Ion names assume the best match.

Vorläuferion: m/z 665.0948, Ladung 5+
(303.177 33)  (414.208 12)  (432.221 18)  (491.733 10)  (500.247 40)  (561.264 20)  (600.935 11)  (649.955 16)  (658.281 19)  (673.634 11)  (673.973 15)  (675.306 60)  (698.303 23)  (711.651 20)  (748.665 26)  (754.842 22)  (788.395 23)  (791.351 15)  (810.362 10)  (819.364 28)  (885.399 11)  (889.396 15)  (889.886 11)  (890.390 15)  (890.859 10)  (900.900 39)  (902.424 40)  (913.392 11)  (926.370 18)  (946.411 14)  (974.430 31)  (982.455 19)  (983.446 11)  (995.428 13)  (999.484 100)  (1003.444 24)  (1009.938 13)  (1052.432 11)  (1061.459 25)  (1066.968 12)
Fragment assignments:
303.177  y2+
414.208  y3-H2O+
432.221  y3+
491.733  y8-NH3++
500.247  y8++
561.264  y4+
658.281  y5-NH3+
675.306  y5+
788.395  y6+
810.362  y13-H2O++
819.364  y13++
885.399  y7-NH3+
900.900  y14++
902.424  y7+
926.370  b15++
974.430  y15++
982.455  y8-NH3+
999.484  y8+
1009.938  y16++
1061.459  b9+
1066.968  y17++
Best match: ADNNFNKEQQNAFYEILNMPNLNEEQR plus a calcium ion in place of two protons (+37.947 Da), site not determined
P(correct): 0.90

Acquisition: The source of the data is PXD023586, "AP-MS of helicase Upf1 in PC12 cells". Species: Rattus norvegicus. Recorded for this sample: strain: PC12; material: cells; treatment: none (naive); extract: immunoprecipitate, on-bead tryptic digest; mixed pair: Upf1 IP (heavy 18O) and IgG control IP (light 16O). Digestion of the proteins employed trypsin. The measurements used Q Exactive as the mass spectrometer and HCD for fragmentation.